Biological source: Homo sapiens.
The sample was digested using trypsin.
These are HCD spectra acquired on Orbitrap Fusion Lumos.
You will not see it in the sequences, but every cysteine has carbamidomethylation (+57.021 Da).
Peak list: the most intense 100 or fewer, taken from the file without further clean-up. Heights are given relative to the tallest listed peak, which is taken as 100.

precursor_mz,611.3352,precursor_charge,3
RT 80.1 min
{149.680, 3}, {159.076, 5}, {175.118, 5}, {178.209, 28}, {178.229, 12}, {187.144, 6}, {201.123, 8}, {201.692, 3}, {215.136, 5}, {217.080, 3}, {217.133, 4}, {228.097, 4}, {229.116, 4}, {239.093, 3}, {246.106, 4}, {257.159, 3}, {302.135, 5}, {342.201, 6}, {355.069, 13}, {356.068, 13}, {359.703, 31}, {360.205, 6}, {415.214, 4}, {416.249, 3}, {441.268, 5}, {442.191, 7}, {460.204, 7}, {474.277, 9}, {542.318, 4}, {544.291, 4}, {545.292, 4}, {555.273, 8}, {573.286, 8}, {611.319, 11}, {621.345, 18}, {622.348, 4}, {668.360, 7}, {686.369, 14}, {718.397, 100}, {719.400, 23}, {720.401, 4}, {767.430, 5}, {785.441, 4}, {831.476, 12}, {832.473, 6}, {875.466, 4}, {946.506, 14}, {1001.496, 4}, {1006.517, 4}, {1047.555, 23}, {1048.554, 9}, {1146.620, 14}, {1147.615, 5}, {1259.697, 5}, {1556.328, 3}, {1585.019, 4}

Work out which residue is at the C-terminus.
Arginine, symbol R.

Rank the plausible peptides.
TGSVDIIVTDLPFGK[GG]R
Match confidence: very high
Runners-up: nothing close

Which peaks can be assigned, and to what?
159.076 (b2), 175.118 (y1), 201.123 (int(VT)), 217.080 (int(TD)), 228.097 (b3-H2O), 229.116 (int(DI)), 246.106 (b3), 302.135 (int(SVD)), 342.201 (int(DII)), 359.703 (y5 2+), 360.205 (y5 2+ M+1), 415.214 (int(SVDI)), 416.249 (y6 2+), 441.268 (int(VDII)), 442.191 (b5-H2O), 460.204 (b5), 474.277 (y3), 545.292 (a6), 555.273 (b6-H2O), 573.286 (b6), 621.345 (y4), 622.348 (y4 M+1), 668.360 (b7-H2O), 686.369 (b7), 718.397 (y5), 719.400 (y5 M+1), 720.401 (y5 M+2), 767.430 (b8-H2O), 785.441 (b8), 831.476 (y6), 832.473 (y6 M+1), 946.506 (y7), 1047.555 (y8), 1048.554 (y8 M+1), 1146.620 (y9), 1147.615 (y9 M+1), 1259.697 (y10)

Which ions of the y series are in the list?
y1, y3, y4, y5, y6, y7, y8, y9 and y10.

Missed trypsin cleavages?
No site was missed.

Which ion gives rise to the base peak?
For m/z 718.397, the assignment is y5: the last 5 residues (PFGKR), charge 1+.